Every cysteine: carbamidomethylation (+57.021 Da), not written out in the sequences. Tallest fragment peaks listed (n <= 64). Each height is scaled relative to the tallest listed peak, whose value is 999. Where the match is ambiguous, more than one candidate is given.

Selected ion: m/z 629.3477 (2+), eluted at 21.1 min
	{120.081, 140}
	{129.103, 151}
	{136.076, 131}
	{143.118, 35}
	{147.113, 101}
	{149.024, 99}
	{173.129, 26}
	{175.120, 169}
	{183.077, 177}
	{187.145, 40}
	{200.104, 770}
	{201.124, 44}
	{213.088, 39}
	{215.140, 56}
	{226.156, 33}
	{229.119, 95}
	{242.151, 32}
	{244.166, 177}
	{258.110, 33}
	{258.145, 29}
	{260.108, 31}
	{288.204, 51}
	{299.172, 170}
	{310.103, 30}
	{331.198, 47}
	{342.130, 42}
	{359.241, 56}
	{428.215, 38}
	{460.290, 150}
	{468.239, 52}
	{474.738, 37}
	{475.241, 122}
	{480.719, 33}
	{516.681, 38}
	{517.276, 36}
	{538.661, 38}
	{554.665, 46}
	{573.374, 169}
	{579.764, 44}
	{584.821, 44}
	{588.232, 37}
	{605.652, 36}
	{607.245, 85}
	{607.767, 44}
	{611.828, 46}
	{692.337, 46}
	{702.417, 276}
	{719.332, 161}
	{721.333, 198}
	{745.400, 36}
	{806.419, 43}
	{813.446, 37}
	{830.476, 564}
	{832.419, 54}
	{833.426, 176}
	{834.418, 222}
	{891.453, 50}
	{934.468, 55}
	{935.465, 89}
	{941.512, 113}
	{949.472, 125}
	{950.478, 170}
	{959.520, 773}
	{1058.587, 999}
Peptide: AQVEQELTALR
Certainty: 0.99
Chemical formula: C53H92N16O19
Error: +6.7 ppm
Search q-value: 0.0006
Precursor neutral mass: 1256.681 Da
Order not fixed by the main ion series: A1-Q2
Assignments: y(1) = 175.120, b(2)-NH3 = 183.077, int LT-CO = 187.145, b(2) = 200.104, int VE-CO = 201.124, int LT = 215.140, int VE = 229.119, int EQ = 258.110, y(2) = 288.204, b(3) = 299.172, y(3) = 359.241, b(4) = 428.215, y(4) = 460.290, y(5) = 573.374, y(10)-H2O(2+) = 584.821, y(6) = 702.417, y(7)-NH3 = 813.446, y(7) = 830.476, y(8)-H2O = 941.512, y(8) = 959.520, y(9) = 1058.587

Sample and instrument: Sample organism: Sus scrofa domesticus. Recorded for this sample: strain: IPEC-J2; material: cells; genotype: overexpression of Flag-BIRC6-236aa; treatment: TGEV infection; dose: 1 MOI; time: 12 h after infection; extract: anti-Flag immunoprecipitate. The digest was prepared with trypsin. Acquisition details: instrument Orbitrap Fusion Lumos, fragmentation HCD.